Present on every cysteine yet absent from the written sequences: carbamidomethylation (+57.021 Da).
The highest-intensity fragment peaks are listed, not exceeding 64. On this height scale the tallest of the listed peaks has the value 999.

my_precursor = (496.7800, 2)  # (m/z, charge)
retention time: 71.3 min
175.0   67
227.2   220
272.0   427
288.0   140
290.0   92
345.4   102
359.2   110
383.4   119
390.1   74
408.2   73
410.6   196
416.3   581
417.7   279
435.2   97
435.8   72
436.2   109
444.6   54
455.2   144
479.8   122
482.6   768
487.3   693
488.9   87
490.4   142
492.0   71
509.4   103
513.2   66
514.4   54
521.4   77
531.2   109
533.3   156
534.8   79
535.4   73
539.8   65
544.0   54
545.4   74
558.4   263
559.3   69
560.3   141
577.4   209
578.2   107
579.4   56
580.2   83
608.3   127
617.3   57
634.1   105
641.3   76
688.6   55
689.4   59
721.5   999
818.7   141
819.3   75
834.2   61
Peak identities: 175.0: y1, 288.0: y2, 359.2: y3, 416.3: y4, 487.3: y5, 558.4: y6, 721.5: y7, 417.7: y8^2, 272.0: b3, 435.2: b4, 577.4: b6, 818.7: b9, 578.2: b6 13C
Best candidate: TGIYAAGAIR
Certainty: confident
PTMs: none
Molecular formula: C44H73N13O13
Precursor error: +0.4 ppm
Share of listed intensity explained: 49%
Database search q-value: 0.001
Order not shown by the fragments: T1-G2

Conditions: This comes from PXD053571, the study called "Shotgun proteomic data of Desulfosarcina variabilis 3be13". Species of origin: Desulfosarcina variabilis str. Montpellier. The sample: strain: 3be13; material: cell pellet. The digestion used trypsin. The mass spectrometer was Bruker Daltonics amaZon series. Fragments were measured at unit resolution, so match them within 0.5 m/z.